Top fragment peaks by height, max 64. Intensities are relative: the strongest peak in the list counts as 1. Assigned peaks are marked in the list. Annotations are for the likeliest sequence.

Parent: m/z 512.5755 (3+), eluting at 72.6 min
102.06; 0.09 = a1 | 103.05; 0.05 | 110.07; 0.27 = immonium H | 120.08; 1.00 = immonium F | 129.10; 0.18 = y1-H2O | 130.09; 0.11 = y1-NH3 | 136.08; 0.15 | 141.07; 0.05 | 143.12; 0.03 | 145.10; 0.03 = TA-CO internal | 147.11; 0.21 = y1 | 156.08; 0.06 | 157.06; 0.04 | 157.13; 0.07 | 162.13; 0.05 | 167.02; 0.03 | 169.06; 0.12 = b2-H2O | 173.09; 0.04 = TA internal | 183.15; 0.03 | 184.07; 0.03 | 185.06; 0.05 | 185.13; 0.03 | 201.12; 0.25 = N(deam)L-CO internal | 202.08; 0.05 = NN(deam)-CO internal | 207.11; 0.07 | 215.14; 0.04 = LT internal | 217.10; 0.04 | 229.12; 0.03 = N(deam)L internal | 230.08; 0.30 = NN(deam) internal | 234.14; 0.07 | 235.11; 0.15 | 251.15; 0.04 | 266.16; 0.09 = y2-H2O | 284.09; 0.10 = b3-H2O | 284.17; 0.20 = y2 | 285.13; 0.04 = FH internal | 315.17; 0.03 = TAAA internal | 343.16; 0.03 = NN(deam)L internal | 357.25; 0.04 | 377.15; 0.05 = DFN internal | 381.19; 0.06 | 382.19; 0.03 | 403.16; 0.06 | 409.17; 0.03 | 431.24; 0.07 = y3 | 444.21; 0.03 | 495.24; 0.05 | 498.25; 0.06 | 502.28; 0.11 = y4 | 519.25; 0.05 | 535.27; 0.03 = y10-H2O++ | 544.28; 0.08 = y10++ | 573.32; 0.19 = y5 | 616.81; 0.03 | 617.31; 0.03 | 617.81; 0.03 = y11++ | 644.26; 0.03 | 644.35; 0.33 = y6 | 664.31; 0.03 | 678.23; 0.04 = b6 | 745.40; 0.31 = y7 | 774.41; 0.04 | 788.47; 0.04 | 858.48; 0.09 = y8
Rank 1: EGDFNN(deam)LTAAAFHK, tentative or EGDFN(deam)NLTAAAFHK, tentative
Protein match: Periodic tryptophan protein 2 homolog (PWP2, Q15269)

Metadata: Sampled organism(s): Homo sapiens. Sample details: method: Q Exactive, LC-MS/MS. The protease used was trypsin. Fragmentation mode: HCD.